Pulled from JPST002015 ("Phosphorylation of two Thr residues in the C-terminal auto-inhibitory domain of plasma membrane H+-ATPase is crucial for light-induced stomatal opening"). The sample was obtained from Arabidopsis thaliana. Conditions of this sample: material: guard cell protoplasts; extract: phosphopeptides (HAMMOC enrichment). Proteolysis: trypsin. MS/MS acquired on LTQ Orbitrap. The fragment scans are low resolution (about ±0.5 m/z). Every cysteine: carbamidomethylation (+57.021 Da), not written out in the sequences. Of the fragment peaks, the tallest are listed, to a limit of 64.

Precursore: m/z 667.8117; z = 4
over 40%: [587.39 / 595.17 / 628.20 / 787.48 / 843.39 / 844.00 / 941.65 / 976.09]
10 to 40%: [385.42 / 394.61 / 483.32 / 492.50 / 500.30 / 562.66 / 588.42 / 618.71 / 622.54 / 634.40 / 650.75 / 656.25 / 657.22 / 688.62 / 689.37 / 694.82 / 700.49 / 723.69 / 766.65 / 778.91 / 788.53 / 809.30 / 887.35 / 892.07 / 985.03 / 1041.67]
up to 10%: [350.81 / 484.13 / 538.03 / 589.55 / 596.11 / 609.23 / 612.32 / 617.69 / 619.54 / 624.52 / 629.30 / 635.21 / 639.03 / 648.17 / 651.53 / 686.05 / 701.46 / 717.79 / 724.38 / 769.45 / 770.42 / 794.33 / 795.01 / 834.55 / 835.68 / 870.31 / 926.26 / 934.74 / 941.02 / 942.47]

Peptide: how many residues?
It has 23 residues.

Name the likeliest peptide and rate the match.
KDFGNLRQES(ph)DGEEPVSLSQQPK
Probability correct: 0.99

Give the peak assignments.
{"500.30": "y(4)+", "587.39": "y(5)+", "700.49": "y(6)+", "350.81": "y(6)++", "787.48": "y(7)+", "492.50": "y(9)++", "686.05": "b(11)++", "778.91": "b(13)++", "843.39": "b(14)++", "892.07": "b(15)++", "595.17": "b(15)+++", "941.65": "b(16)++", "985.03": "b(17)++", "1041.67": "b(18)++", "766.65": "b(20)+++", "483.32": "y(4)-NH3+", "769.45": "y(7)-H2O+", "794.33": "b(14)-H3PO4++", "834.55": "b(14)-H2O++", "976.09": "b(17)-H2O++", "628.20": "b(16)+++ or b(10)++", "809.30": "y(21)+++ or b(21)+++", "484.13": "y(4)-NH3+ M+1", "588.42": "y(5)+ M+1", "701.46": "y(6)+ M+1", "788.53": "y(7)+ M+1"}

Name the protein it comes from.
(thale cress) hypothetical protein (AT9943_LOCUS5642, A0A7G2E9A5), residues 240 to 262; number of other genes with the same peptide: 5.